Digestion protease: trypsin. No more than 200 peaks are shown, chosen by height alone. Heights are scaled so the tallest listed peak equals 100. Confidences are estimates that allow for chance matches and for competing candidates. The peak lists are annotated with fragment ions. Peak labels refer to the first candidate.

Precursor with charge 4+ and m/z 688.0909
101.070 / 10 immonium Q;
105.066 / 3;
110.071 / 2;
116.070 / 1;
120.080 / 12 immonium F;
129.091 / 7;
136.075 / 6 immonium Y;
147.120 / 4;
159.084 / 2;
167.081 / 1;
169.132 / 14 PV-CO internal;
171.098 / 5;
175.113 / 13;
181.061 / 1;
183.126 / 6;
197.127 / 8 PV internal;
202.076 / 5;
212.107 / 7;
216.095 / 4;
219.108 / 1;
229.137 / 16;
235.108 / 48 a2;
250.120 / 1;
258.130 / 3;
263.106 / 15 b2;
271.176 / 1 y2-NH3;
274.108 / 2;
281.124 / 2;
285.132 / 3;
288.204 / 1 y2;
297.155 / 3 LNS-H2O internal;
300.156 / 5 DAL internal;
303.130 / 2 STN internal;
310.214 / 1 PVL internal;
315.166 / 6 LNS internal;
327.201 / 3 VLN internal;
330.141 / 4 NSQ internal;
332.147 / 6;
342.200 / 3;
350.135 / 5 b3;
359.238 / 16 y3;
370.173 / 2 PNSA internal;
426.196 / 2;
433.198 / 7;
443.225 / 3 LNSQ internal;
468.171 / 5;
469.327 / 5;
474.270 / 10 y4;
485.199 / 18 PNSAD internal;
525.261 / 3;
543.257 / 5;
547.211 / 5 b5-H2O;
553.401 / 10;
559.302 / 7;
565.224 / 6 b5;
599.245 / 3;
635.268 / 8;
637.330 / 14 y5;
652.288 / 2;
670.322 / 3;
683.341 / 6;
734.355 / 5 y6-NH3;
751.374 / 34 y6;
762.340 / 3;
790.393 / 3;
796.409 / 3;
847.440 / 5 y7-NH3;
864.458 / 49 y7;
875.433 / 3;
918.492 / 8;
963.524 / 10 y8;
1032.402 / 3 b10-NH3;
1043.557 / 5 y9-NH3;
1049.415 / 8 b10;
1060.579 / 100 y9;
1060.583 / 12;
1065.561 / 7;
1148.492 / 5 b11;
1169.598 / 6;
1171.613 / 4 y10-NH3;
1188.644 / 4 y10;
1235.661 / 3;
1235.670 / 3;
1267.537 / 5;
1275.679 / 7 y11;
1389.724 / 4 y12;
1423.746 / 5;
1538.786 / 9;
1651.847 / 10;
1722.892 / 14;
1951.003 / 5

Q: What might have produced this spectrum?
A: DFSTNPNSADVVLNSQPVLNYDALR [high, 99%]
Likely interfering peptide: IDIAIDSTGIFKELDSAQK [z=3] - b3 = 342.200, y7 = 790.393, y8 = 918.492, y9 = 1065.561, y11 = 1235.661, y13 = 1423.746, y15 = 1651.847, y16 = 1722.892, y18 = 1951.003